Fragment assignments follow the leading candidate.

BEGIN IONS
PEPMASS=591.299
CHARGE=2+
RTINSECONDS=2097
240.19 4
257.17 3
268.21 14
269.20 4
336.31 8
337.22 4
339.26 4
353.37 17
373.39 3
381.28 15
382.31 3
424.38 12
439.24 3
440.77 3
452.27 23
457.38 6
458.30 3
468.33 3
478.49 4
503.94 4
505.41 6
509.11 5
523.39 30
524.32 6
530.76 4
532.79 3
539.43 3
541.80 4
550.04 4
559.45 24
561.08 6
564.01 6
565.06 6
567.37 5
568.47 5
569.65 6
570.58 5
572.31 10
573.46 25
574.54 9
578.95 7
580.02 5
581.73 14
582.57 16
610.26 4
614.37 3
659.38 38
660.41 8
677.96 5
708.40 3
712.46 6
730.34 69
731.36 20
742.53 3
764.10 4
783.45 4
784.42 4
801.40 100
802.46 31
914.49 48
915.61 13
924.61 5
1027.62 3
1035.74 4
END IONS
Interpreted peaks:
457.38 → y3 +YM(ox)K
572.31 → y4 +D
659.38 → y5 +S
730.34 → y6 +A
801.40 → y7 +A
914.49 → y8 +I
1027.62 → y9 +I
268.21 → b3 +GPI
381.28 → b4 +I
452.27 → b5 +A
523.39 → b6 +A
439.24 → y3-H2O
783.45 → y7-H2O
784.42 → y7-NH3
505.41 → b6-H2O
240.19 → a3
353.37 → a4
424.38 → a5
582.57 → p-H2O^2
382.31 → b4+i
524.32 → b6+i
660.41 → y5+i
731.36 → y6+i
802.46 → y7+i
915.61 → y8+i
Match: GPIIAASDYM(ox)K
Confidence in the match: 99%
PTMs: oxidation on M10
Monoisotopic mass: 1180.5798 Da
Matched intensity: 69%
Cleavages seen: 7 of 10
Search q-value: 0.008
Observed mass: 1180.583 Da
Specificity: one end was not made by the enzyme

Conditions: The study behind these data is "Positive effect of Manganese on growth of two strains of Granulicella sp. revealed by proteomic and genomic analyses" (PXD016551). The sample analysed here came from Granulicella sp. Digestion was done with trypsin. For these measurements the instrument was LTQ Orbitrap Velos and fragmentation was done by CID. Fragment tolerance: 0.5 m/z.